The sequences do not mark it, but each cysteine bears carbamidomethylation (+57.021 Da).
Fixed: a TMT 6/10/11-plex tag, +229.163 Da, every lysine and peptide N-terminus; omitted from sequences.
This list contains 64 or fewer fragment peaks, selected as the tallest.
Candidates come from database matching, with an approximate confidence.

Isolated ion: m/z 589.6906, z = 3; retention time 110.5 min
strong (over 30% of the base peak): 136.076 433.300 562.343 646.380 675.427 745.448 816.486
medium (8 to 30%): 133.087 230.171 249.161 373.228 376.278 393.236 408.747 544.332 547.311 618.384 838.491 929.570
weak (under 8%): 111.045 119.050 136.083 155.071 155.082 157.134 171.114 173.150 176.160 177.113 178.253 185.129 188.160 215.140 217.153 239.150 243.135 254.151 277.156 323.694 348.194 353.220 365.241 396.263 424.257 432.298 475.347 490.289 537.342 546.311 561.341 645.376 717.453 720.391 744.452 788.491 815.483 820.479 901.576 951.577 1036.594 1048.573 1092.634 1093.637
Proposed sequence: YPGVVAIYLEGK (prob. 0.99)
Modifications: only the fixed ones
Formula: C79[13C]8H137N15[15N]2O21
Theoretical neutral mass: 1766.0384 Da
Intensity explained: 90%
Backbone bonds with an ion: 11 of 11
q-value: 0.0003
Protein: Aconitate hydratase domain protein (Dhaf_1133, B8FZW9)
Location: 200-211
Observed mass: 1766.050 Da
Residues the ladder does not order: none
Fragment matches: [(136.08, "imm Y"), (155.08, "PG internal"), (157.13, "AI-CO internal"), (171.11, "VA internal"), (185.13, "AI internal"), (215.14, "LE-CO internal"), (217.15, "y2^2+"), (230.17, "whole tag"), (243.14, "LE internal"), (249.16, "IY-CO internal"), (254.15, "PGV internal"), (277.16, "IY internal"), (348.19, "AIY internal"), (353.22, "PGVV internal"), (365.24, "a1"), (376.28, "y1"), (393.24, "b1"), (424.26, "PGVVA internal"), (433.30, "y2"), (490.29, "b2"), (537.34, "PGVVAI internal"), (544.33, "y3-H2O"), (547.31, "b3"), (561.34, "y8^2+"), (562.34, "y3"), (618.38, "a4"), (646.38, "b4"), (675.43, "y4"), (717.45, "a5"), (745.45, "b5"), (788.49, "a6"), (816.49, "b6"), (820.48, "y5-H2O"), (838.49, "y5"), (901.58, "a7"), (929.57, "b7"), (951.58, "y6"), (1092.63, "b8"), (1093.64, "b8 iso1")]

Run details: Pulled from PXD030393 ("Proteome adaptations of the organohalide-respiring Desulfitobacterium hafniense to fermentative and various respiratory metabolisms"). Origin (species): Desulfitobacterium hafniense DCB-2. Sample conditions: strain: DCB-2; material: cells; extract: OFF-Gel peptide fraction; fraction: 07. Digestion of the proteins employed trypsin. MS/MS on Orbitrap Fusion Lumos, fragmentation by HCD.